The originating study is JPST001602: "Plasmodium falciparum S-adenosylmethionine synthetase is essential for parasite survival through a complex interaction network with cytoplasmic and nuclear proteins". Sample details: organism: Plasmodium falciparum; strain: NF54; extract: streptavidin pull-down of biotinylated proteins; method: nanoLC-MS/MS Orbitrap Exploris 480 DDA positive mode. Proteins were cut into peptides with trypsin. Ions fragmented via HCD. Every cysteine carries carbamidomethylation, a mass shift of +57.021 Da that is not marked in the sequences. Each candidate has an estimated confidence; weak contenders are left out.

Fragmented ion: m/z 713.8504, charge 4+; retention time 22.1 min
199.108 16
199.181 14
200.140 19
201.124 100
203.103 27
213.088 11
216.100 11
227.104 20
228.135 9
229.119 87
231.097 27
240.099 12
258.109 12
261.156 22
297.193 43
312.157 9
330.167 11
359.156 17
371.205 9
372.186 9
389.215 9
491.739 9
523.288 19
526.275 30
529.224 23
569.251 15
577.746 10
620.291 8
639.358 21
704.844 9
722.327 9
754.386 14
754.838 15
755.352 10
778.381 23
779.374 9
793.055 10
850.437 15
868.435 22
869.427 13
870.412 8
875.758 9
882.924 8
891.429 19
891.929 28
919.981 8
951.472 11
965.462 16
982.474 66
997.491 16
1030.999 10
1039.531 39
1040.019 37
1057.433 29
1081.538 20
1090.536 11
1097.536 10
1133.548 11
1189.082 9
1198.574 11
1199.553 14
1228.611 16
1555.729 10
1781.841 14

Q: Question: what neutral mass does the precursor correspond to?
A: Applying (m/z − 1.00728) × 4 yields 2851.372 Da.

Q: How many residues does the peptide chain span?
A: 25 amino acid residues.

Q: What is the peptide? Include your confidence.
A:
- VETEQSTPAKPEPTEFVNNDIHQNK (high, 99%)

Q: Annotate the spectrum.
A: 199.108 (int(TP)); 200.140 (int(AK)); 201.124 (a2); 203.103 (int(ET-CO)); 213.088 (int(ET-H2O)); 216.100 (int(QS)); 227.104 (int(PE)); 229.119 (b2); 231.097 (int(ET)); 240.099 (int(EQ-H2O)); 258.109 (int(EQ)); 261.156 (y2); 297.193 (int(PAK)); 312.157 (b3-H2O); 330.167 (b3); 359.156 (int(TEQ)); 371.205 (y3-H2O); 372.186 (y3-NH3); 389.215 (y3); 491.739 (y8(2+)); 523.288 (int(PAKPE)); 526.275 (y4); 639.358 (y5); 754.386 (y6); 778.381 (y13(2+)); 868.435 (y7); 882.924 (y15-NH3(2+)); 891.429 (y15(2+)); 891.929 (y15(2+) isotope); 982.474 (y8); 1030.999 (y18-NH3(2+)); 1039.531 (y18(2+)); 1081.538 (y9); 1189.082 (y21-NH3(2+)); 1228.611 (y10); 1781.841 (y15)

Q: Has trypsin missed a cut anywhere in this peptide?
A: Missed sites: 0.